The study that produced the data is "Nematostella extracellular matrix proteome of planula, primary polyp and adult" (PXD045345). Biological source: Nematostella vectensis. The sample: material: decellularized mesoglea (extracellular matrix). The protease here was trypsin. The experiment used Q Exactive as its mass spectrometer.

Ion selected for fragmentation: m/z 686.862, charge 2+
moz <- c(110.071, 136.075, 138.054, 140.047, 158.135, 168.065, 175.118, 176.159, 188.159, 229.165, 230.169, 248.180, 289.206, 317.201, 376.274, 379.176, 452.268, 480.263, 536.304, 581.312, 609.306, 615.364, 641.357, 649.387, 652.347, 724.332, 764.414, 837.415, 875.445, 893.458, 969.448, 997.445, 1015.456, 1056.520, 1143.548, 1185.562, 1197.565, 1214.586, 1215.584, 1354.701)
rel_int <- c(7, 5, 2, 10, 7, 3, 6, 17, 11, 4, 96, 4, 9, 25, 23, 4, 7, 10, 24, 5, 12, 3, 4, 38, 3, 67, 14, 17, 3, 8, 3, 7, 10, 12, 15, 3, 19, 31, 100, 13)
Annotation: 136.08 -> imm. Y; 230.17 -> intact tag; 289.21 -> a1; 317.20 -> b1; 376.27 -> y1; 452.27 -> a2; 480.26 -> b2; 536.30 -> y2; 581.31 -> a3; 609.31 -> b3; 649.39 -> y3; 724.33 -> b4; 764.41 -> y4; 837.42 -> b5; 875.45 -> y5-H2O; 893.46 -> y5; 969.45 -> a6; 997.45 -> b6; 1056.52 -> y6
Candidate: [TMT6plex]-SYEDIC[Carbamidomethyl]K[TMT6plex] [high]
Mods: a TMT 6/10/11-plex tag on the N-terminus, carbamidomethylation on C6 and a TMT 6/10/11-plex tag on K7; Elemental formula: C54[13C]8H99N11[15N]2O19S; Bond coverage: 6 of 6; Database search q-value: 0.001; Protein's organism: Nematostella vectensis; Measured neutral mass: 1371.709 Da; Order not shown by the fragments: none